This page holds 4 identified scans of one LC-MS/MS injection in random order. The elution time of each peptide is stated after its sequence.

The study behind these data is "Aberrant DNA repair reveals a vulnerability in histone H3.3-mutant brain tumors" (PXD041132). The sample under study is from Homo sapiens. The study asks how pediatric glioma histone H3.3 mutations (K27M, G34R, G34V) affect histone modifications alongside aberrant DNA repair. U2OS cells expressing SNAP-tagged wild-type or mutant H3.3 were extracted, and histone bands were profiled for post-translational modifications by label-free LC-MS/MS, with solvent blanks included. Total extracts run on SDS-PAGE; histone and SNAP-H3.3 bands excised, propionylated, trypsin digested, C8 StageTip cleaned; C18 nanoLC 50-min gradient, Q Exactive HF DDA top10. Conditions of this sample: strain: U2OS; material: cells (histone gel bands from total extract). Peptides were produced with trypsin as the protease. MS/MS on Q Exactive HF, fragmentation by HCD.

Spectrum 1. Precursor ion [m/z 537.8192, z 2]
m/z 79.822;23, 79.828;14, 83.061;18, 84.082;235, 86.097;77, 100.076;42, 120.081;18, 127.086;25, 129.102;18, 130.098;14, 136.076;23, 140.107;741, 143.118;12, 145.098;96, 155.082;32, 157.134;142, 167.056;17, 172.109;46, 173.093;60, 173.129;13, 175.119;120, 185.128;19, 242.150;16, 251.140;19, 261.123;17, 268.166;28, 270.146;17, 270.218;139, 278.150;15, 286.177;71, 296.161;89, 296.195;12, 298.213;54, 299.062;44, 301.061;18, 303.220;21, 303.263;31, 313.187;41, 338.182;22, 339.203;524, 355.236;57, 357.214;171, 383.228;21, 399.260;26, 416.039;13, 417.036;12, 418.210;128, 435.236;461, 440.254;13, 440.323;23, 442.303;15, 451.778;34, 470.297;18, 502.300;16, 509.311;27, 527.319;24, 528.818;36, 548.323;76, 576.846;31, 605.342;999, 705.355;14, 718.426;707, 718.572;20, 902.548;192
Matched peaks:
- 175.119: y1
- 338.182: y2
- 435.236: y3
- 548.323: y4
- 605.342: y5
- 718.426: y6
- 902.548: y7
- 451.778: y7²⁺
- 502.300: y8²⁺
- 173.093: b2
- 357.214: b3
- 470.297: b4
- 527.319: b5
- 418.210: y3-NH3
- 155.082: b2-H2O
- 339.203: b3-H2O
- 509.311: b5-H2O
- 145.098: a2
- 442.303: a4
- 528.818: precursor-H2O²⁺
- 261.123: int PY
- 268.166: int GIP
- 270.218: int K[+56.0262]L-CO
- 286.177: int TK[+56.0262]
- 298.213: int K[+56.0262]L
- 355.236: int K[+56.0262]LG
- 399.260: int TK[+56.0262]L
- 86.097: imm(L/I)
- 136.076: imm(Y)
Peptide matches:
* ATK[+56.0262]LGIPYR (0.90)
Elution time: 50.4 minutes

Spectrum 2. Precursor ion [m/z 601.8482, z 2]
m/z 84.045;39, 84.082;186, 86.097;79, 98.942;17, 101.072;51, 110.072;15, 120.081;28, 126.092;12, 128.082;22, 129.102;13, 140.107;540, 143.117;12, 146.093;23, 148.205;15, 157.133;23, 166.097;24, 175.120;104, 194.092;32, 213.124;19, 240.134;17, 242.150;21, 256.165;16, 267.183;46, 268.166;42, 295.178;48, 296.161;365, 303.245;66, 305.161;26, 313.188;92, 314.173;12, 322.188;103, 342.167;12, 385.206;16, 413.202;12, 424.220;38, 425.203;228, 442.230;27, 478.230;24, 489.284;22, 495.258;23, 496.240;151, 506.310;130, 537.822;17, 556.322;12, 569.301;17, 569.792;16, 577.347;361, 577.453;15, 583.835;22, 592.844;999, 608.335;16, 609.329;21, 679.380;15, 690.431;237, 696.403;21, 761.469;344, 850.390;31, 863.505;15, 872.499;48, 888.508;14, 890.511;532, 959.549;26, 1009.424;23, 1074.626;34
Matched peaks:
- 175.120: y1
- 322.188: y2
- 506.310: y3
- 577.347: y4
- 690.431: y5
- 761.469: y6
- 890.511: y7
- 1074.626: y8
- 537.822: y8²⁺
- 313.188: b2
- 442.230: b3
- 305.161: y2-NH3
- 489.284: y3-NH3
- 872.499: y7-H2O
- 295.178: b2-H2O
- 296.161: b2-NH3
- 424.220: b3-H2O
- 425.203: b3-NH3
- 495.258: b4-H2O
- 496.240: b4-NH3
- 608.335: b5-H2O
- 609.329: b5-NH3
- 679.380: b6-H2O
- 863.505: b7-H2O
- 101.072: a1
- 592.844: precursor-H2O²⁺
- 256.165: int AK[+56.0262]
- 314.173: int K[+56.0262]E
- 385.206: int K[+56.0262]EA
- 84.045: imm(E-H2O)
- 86.097: imm(L/I)
- 120.081: imm(F)
Peptide matches:
* QK[+56.0262]EALAK[+56.0262]FR (0.90)
Elution time: 51.8 minutes

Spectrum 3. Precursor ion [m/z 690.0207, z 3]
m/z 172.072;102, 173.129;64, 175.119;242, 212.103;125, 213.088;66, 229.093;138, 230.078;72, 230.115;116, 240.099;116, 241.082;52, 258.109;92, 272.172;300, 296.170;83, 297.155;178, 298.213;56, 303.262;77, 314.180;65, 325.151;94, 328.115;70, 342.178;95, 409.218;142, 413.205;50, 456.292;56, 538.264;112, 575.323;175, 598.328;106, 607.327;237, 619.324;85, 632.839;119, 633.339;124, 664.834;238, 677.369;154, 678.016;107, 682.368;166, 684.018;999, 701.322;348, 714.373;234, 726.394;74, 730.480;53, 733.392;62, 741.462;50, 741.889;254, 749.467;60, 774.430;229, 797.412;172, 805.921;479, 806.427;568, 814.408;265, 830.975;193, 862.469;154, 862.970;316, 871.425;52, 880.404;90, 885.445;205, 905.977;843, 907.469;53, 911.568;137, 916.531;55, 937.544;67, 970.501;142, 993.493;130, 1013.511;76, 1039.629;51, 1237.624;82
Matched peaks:
- 175.119: y1
- 409.218: y3
- 538.264: y4
- 701.322: y5
- 814.408: y6
- 885.445: y7
- 1013.511: y8
- 677.369: y10²⁺
- 741.889: y11²⁺
- 805.921: y12²⁺
- 862.469: y13²⁺
- 905.977: y14²⁺
- 970.501: y15²⁺
- 258.109: b2
- 871.425: b7
- 797.412: y12-NH3²⁺
- 240.099: b2-H2O
- 241.082: b2-NH3
- 328.115: b3-NH3
- 1237.624: b10-NH3
- 230.115: a2
- 684.018: precursor-H2O³⁺
- 598.328: int QERK[+56.0262]
- 806.427: y12²⁺ isotope
- 862.970: y13²⁺ isotope
Peptide matches:
* QESLQERK[+56.0262]QALYEYAR (0.90)
Elution time: 54.0 minutes

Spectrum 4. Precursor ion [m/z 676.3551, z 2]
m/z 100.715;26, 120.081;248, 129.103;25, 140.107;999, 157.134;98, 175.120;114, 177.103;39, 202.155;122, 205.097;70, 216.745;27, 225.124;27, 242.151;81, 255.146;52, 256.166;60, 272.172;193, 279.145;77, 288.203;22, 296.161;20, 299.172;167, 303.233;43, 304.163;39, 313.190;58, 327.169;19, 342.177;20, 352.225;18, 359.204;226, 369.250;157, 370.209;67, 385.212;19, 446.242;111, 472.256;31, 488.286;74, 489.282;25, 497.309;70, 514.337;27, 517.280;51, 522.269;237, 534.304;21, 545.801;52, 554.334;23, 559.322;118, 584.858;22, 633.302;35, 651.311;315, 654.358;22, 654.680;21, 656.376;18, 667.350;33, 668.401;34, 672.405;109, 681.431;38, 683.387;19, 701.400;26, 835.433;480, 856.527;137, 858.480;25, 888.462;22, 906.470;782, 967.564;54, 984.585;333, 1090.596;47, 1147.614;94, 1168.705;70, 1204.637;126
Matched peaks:
- 175.120: y1
- 272.172: y2
- 359.204: y3
- 522.269: y4
- 651.311: y5
- 835.433: y6
- 906.470: y7
- 1090.596: y8
- 545.801: y8²⁺
- 1147.614: y9
- 1204.637: y10
- 205.097: b2
- 446.242: b4
- 517.280: b5
- 701.400: b6
- 255.146: y2-NH3
- 342.177: y3-NH3
- 633.302: y5-H2O
- 888.462: y7-H2O
- 683.387: b6-H2O
- 177.103: a2
- 489.282: a5
- 667.350: precursor-H2O²⁺
- 242.151: int GK[+56.0262]
- 256.166: int K[+56.0262]A
- 299.172: int GGK[+56.0262]
- 313.190: int GK[+56.0262]A
- 370.209: int GGK[+56.0262]A
- 385.212: int AK[+56.0262]E
- 497.309: int GK[+56.0262]AK[+56.0262]
- 120.081: imm(F)
Peptide matches:
* FGGK[+56.0262]AK[+56.0262]EYSPR (0.90)
Elution time: 45.4 minutes